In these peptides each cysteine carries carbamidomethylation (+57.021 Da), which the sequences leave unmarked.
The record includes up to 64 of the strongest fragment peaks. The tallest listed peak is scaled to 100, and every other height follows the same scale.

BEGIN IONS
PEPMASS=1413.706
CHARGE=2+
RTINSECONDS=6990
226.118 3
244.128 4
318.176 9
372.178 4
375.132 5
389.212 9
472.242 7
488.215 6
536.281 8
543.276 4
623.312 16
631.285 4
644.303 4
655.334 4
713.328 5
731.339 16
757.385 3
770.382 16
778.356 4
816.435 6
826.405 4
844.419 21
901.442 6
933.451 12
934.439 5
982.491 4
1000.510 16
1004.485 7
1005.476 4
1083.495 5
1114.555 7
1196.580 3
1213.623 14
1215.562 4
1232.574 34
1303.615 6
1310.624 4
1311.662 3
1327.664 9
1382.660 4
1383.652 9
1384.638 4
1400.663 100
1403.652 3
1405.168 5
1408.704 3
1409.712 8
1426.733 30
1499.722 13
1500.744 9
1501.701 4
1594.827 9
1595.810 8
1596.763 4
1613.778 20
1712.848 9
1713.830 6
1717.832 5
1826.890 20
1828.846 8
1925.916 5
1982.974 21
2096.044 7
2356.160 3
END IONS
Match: DKIDAGMIGVNVNVPAPMAYFSFAGNK
Confidence in the match: 0.99
Modifications: none
Theoretical neutral mass: 2825.3881 Da
Share of listed intensity explained: 83%
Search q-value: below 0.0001
Taxon: Bacillus atrophaeus
Measured neutral mass: 2825.397 Da
Order taken from the database: D1-K2, I3-D4, G6-M7, P17-M18, G25-K27
Peak assignments: 1400.663 [y13], 1232.574 [y11], 1426.733 [b14], 1982.974 [y19], 844.419 [b8], 1613.778 [y15], 1826.890 [y17], 731.339 [b7], 1000.510 [b10], 770.382 [y7], 623.312 [y6], 1213.623 [b12], 1499.722 [y14], 933.451 [y8], 389.212 [y4], 1327.664 [b13], 318.176 [y3], 1594.827 [b16], 1712.848 [y16], 1383.652 [y13-NH3], 536.281 [y5], 1409.712 [b14-NH3], 472.242 [b4], 1004.485 [y9], 1114.555 [b11], 2096.044 [y20], 1303.615 [y12], 901.442 [b9], 1405.168 [precursor-NH3^2], 713.328 [b7-H2O], 375.132 [internal-DAGM], 244.128 [b2], 826.405 [b8-H2O], 1382.660 [y13-H2O], 1215.562 [y11-NH3], 982.491 [b10-H2O], 543.276 [b5], 1310.624 [b13-NH3], 631.285 [internal-PAPMAY], 1596.763 [y15-NH3], 655.334 [b13-H2O^2], 226.118 [b2-H2O]

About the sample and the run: The sample comes from Bacillus atrophaeus ATCC 9372. Conditions of this sample: strain: ATCC 9372; material: spores; extract: SDS-PAGE single band, trypsin digest. The proteins underwent trypsin digestion. Mass spectrometer used: Q Exactive HF.